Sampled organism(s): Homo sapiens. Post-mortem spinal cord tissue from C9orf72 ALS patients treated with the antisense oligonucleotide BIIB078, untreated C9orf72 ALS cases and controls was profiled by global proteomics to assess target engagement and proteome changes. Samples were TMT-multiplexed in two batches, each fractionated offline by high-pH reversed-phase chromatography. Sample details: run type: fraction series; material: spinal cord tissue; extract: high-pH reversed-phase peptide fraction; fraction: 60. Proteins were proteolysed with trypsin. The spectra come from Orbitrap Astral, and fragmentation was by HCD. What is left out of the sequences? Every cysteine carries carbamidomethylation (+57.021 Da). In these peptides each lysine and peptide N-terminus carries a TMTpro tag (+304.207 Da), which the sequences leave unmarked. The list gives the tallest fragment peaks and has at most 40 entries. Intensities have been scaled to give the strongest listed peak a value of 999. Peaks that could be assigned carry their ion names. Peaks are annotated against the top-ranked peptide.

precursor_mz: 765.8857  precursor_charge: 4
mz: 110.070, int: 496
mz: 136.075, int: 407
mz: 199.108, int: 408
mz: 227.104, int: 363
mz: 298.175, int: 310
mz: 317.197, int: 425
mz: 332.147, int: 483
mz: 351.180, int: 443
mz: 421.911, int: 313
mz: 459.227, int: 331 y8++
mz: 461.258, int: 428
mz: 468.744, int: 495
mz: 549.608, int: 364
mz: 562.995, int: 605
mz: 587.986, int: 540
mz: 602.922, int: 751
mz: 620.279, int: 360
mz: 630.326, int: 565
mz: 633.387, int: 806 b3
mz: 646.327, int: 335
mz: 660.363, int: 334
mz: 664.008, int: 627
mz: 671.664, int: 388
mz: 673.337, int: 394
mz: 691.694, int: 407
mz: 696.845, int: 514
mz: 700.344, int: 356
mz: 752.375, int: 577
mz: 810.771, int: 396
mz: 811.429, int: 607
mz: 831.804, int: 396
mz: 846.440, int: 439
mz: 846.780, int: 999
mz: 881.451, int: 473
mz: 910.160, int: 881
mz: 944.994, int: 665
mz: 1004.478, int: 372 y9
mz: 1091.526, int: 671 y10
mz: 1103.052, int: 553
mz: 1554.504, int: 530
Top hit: SQLPTLEQDGGTQNPVSSPGMSQELR (60%)